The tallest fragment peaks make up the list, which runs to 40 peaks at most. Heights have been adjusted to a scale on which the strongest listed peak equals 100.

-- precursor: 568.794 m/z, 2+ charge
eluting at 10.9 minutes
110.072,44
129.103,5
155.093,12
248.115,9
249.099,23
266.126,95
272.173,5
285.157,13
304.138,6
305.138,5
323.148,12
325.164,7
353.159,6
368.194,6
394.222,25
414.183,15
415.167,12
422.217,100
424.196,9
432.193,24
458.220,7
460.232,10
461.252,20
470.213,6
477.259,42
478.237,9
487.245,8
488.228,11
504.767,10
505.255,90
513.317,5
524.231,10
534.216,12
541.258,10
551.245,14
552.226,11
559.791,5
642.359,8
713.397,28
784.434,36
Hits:
1. GASHAAEQLPR, probability 99%
Modifications: none
Cleavages seen: 7 of 10
Taxon: Homo sapiens
Explained peaks: {"y2+": 272.173, "y4+": 513.317, "y5+": 642.359, "y6+": 713.397, "y7+": 784.434, "y8++": 461.252, "y9++": 504.767, "b4+": 353.159, "b5+": 424.196, "a4+": 325.164, "parent-H2O++": 559.791, "imm(H)": 110.072}

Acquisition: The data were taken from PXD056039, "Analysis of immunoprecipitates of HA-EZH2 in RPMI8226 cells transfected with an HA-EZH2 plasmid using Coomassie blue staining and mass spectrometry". The material is from Homo sapiens. Digestion was done with trypsin. Setup: LTQ Orbitrap, HCD.